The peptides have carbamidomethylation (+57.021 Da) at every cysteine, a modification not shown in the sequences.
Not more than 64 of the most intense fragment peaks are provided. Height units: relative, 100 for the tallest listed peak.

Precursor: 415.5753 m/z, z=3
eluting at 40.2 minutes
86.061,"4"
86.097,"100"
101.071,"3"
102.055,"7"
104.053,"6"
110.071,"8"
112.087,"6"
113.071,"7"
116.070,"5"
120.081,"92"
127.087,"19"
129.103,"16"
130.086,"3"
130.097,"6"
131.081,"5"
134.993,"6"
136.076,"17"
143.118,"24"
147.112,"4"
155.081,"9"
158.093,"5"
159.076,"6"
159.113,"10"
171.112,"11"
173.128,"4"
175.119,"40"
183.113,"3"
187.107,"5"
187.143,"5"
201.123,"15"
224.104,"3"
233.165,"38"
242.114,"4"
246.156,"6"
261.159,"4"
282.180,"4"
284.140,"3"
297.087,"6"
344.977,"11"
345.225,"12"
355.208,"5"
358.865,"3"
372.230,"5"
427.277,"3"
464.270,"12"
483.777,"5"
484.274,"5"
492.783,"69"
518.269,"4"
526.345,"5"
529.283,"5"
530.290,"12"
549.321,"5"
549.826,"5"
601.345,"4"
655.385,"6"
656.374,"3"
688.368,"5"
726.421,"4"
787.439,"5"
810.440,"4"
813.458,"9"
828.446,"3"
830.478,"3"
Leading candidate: FIGPSAEVIRR (confidence 99%)
Calculated mass: 1243.7037 Da
Bonds covered: 6 of 10
Precursor neutral mass: 1243.704 Da
Order taken from the database: A6-R10
Marked peaks:
175.119 → y1
372.230 → y6(2+)
830.478 → y7
464.270 → y8(2+)
492.783 → y9(2+)
549.321 → y10(2+)
261.159 → b2
158.093 → y1-NH3
427.277 → y3-NH3
526.345 → y4-NH3
655.385 → y5-NH3
726.421 → y6-NH3
813.458 → y7-NH3
483.777 → y9-H2O(2+)
484.274 → y9-NH3(2+)
233.165 → a2
127.087 → internal GP-CO
131.081 → internal SA-CO
143.118 → internal IG-CO
155.081 → internal GP
159.076 → internal SA
171.112 → internal IG
224.104 → internal GPS-H2O
242.114 → internal GPS
86.097 → immonium L/I
102.055 → immonium E
112.087 → immonium R-NH3
120.081 → immonium F
549.826 → y10(2+) M+1

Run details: Proteolysis: trypsin. Spectra from Q Exactive, fragmentation method HCD.